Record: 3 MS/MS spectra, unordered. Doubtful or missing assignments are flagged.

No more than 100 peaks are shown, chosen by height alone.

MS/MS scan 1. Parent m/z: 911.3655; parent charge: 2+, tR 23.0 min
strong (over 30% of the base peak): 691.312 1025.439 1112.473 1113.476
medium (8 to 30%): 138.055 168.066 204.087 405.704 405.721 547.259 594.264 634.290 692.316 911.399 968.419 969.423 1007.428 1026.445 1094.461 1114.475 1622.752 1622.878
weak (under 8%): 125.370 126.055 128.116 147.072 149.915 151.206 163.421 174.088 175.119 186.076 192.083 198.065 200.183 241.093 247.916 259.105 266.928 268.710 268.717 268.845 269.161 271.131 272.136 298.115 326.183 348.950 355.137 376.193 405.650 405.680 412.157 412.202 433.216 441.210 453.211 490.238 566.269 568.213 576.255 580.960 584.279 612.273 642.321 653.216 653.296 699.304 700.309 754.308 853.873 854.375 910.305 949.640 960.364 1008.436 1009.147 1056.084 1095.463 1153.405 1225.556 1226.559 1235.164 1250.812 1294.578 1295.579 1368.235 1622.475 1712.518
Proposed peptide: GGSGGGGS(+79.97)ISGGGYGSGGGSGGR
Estimated confidence: 95%
Fragment ions:
a3 174.088
y1 175.119
b4-H2O 241.093
b4 259.105
y3-NH3 272.136
b5-H2O 298.115
b6-H2O 355.137
y4 376.193
b7-H2O 412.157
y5 433.216
y6 490.238
y7 547.259
b9-H3PO4 612.273
y8 634.290
y9 691.312
y9 isotope 692.316
b10-H3PO4 699.304
b10-H3PO4 isotope 700.309
y10 854.375
y12 968.419
y12 isotope 969.423
y13-H2O 1007.428
y13-H2O isotope 1008.436
y13 1025.439
y13 isotope 1026.445
y14-H2O 1094.461
y14-H2O isotope 1095.463
y14 1112.473
y14 isotope 1113.476
y14 2nd isotope 1114.475
y15 1225.556
y15 isotope 1226.559
y16-H3PO4 1294.578
y16-H3PO4 isotope 1295.579

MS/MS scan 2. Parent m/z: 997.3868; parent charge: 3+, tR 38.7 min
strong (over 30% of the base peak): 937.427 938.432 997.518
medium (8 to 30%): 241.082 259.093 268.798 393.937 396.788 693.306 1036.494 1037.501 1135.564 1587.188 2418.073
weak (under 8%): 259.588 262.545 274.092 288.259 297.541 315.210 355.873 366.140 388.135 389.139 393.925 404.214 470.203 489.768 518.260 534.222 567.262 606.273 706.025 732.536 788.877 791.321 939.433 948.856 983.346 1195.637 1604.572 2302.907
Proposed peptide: RSS(+79.97)TS(+79.97)GDTEEEEEEEVVPFSSDEQK
Estimated confidence: 15%
Other contenders: RS(+79.97)STS(+79.97)GDTEEEEEEEVVPFSSDEQK - 15%; RS(+79.97)S(+79.97)TSGDTEEEEEEEVVPFSSDEQK - 15%; RSS(+79.97)TSGDT(+79.97)EEEEEEEVVPFSSDEQK - 5%
Same sequence; the site is what is uncertain.
Fragment ions (top candidate):
int. EE-H2O 241.082
int. EE 259.093
int. EEE 388.135
y3 404.214
int. PFSSD 534.222
y5 606.273
y6 693.306
y8 937.427
y8 isotope 938.432
y8 2nd isotope 939.433
b9-H3PO4 983.346
y9 1036.494
y9 isotope 1037.501
y10 1135.564

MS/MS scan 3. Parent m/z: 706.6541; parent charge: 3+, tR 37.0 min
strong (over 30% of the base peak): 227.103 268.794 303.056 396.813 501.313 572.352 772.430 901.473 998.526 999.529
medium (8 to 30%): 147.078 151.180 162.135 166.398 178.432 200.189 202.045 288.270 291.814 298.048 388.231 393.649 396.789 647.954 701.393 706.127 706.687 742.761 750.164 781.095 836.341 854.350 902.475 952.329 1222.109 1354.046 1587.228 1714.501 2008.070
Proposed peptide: ATT(+79.97)PADGEEPAPEAEALAAAR
Estimated confidence: 70%
Other contenders: AT(+79.97)TPADGEEPAPEAEALAAAR - 20%
Same sequence; the site is what is uncertain.
Fragment ions (top candidate):
int. EP 227.103
y4 388.231
y5 501.313
y6 572.352
y7 701.393
y8 772.430
b9-H3PO4 854.350
y9 901.473
y9 isotope 902.475
b9 952.329
y10 998.526
y10 isotope 999.529

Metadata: Derived from Homo sapiens. The study examines how two DNA damaging agents, etoposide and hydroxyurea, change the phosphorylation of the NF-kB subunit RelA and its binding partners over time in U2OS cells. HA-tagged RelA was immunoprecipitated from cells treated for 30, 60 or 120 min or from DMSO controls, in three biological replicates, and phosphopeptides were quantified label-free. Sample conditions: strain: U2OS expressing HA-RelA; material: HA-RelA immunoprecipitate from cell lysate; genotype: stable HA-RelA expression; extract: TiO2 phosphopeptide enrichment; medium: DMEM with 10% fetal bovine serum. Digestion enzyme: trypsin. Instrument = Q Exactive HF; fragmentation = CID.